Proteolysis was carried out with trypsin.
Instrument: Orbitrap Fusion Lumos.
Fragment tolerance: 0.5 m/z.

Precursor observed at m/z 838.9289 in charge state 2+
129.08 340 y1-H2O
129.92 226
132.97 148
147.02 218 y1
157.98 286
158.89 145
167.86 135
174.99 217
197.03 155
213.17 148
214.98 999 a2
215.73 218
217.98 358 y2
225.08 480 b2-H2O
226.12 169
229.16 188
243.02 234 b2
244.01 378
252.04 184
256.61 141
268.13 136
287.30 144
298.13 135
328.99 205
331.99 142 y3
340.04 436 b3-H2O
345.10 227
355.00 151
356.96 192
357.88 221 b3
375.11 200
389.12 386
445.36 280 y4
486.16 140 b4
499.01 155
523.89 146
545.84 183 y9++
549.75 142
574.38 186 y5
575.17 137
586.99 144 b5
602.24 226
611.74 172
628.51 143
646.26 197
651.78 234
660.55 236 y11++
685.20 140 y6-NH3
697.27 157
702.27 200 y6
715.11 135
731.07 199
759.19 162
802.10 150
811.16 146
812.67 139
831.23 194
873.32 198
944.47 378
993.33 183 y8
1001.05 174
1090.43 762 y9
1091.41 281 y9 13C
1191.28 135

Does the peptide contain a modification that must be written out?
Negative.

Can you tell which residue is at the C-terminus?
K, that is, lysine.

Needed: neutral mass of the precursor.
From (m/z − 1.00728) × 2 we get 1675.843 Da.

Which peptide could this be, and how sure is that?
1) EIDQTPYKQEINAK - 99%

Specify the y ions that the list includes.
y1, y2, y3, y4, y5, y6, y8, y9 and y11.